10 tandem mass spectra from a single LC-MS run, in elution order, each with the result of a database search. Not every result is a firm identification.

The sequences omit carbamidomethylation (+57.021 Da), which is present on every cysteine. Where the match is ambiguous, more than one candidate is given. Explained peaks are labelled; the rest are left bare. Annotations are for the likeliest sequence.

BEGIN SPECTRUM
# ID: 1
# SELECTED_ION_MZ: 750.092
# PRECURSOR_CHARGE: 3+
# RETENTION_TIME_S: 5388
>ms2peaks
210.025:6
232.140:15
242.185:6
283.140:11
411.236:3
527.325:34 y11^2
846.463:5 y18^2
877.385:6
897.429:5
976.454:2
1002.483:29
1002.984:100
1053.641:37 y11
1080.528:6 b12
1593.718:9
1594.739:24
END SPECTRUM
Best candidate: VAQGAKPGEGGQLPGGKVNGLIAK isolated at M+2
Estimated probability: 60%
Next best: nothing close

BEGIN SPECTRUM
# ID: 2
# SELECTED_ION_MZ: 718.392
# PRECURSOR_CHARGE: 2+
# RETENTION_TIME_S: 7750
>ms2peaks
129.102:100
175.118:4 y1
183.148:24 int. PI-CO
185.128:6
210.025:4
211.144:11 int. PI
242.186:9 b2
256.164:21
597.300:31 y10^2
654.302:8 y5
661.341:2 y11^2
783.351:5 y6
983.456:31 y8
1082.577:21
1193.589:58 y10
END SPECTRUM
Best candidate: IKPISLEGMYQR isolated at M+1
Estimated probability: 90%
Next best: IKPISLEGM[Oxidation]FQR isolated at M+1 (10%)

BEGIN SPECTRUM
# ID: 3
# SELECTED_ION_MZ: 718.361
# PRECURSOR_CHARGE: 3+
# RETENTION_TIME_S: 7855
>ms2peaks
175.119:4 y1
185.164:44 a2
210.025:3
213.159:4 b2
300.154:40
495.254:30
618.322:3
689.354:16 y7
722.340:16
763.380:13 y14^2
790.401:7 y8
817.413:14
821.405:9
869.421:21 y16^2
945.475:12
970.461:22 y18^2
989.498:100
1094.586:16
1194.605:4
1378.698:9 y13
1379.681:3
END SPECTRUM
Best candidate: VIDSPDFPEAYKTEASAGVR isolated at M+1
Estimated probability: 90%
Next best: nothing close

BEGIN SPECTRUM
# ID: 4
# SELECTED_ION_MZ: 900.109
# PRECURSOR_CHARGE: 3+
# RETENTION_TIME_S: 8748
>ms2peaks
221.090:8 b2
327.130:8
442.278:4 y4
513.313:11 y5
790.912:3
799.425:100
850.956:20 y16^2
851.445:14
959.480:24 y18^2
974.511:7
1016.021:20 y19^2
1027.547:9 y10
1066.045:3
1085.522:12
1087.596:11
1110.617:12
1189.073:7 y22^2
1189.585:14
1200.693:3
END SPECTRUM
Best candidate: GYVSCVLGCPYEGKVSAEQVAPVAR isolated at M+2
Estimated probability: 90%
Next best: nothing close

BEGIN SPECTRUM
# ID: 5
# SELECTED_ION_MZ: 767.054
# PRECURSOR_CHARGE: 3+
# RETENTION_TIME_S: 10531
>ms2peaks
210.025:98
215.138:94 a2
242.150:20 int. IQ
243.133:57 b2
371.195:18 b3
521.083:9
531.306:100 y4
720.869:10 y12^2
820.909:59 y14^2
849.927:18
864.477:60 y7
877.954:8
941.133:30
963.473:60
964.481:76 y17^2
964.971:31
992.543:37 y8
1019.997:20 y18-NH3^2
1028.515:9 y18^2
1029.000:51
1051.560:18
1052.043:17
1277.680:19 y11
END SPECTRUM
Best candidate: LEQSSLAEYGDIQGYLPMRK isolated at M+1
Estimated probability: 90%
Next best: nothing close

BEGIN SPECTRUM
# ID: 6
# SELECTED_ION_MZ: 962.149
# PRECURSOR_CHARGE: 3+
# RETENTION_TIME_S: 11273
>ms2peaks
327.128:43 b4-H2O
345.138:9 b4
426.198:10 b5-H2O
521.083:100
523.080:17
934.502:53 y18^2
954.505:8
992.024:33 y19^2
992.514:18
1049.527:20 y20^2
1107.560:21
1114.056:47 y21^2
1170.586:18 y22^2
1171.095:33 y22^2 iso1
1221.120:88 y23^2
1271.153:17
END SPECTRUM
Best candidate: DAGTVTLEDN[Deamidated]GIGMSREDVIAHLGTIAK
Estimated probability: 90%
Next best: nothing close

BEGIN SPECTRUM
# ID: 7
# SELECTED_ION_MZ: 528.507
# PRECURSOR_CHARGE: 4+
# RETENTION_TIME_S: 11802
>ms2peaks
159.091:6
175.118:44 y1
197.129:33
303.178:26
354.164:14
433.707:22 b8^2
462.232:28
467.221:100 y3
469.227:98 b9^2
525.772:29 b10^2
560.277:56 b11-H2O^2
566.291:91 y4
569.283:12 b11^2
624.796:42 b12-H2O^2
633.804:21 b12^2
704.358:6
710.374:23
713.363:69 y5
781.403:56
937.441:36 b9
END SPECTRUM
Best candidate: DHGRELSAAISEMFVYER isolated at M+1
Estimated probability: 99%
Next best: nothing close

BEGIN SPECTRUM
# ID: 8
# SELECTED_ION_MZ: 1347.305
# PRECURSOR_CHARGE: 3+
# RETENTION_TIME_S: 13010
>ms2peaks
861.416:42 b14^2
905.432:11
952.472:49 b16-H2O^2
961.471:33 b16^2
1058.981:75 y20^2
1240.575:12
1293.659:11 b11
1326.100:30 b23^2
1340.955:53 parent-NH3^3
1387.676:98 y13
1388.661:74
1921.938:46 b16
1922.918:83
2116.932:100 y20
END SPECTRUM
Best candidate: FVRDELLGYEAHYQSLPGCQDATPDMVDAILEEGAK isolated at M+2
Estimated probability: 60%
Next best: nothing close

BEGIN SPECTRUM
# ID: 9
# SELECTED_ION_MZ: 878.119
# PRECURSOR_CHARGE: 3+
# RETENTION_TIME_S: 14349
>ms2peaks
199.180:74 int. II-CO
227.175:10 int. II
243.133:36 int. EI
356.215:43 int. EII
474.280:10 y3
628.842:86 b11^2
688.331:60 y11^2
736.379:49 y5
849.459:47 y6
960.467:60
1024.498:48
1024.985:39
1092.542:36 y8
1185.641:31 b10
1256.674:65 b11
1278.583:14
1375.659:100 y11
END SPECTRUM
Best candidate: KSDTLREIIEAPDADQLFDWLR isolated at M+1
Estimated probability: 90%
Next best: nothing close

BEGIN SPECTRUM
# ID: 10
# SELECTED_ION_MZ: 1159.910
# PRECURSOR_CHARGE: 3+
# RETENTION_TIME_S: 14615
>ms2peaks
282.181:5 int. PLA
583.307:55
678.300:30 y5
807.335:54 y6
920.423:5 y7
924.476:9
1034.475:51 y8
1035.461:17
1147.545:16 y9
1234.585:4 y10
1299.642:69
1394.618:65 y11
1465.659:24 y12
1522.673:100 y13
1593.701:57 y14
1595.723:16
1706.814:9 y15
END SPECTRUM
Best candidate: WVLTAGLGGM[Oxidation]GGAQPLAATLAGACSLNIECQQSR isolated at M+3
Estimated probability: 90%
Next best: nothing close

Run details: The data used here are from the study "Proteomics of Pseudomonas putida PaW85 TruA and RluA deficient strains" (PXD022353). Source species: Pseudomonas putida KT2440. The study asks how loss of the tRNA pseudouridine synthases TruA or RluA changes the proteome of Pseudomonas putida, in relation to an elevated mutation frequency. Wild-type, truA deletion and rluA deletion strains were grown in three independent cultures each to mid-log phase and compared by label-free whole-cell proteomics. Sample conditions: strain: PaW85 (KT2440 isogenic); material: whole cells; genotype: truA deletion; medium: M9 glucose + casamino acids; time: mid-log phase. Proteolytic enzyme: trypsin. Which instrument? LTQ Orbitrap XL.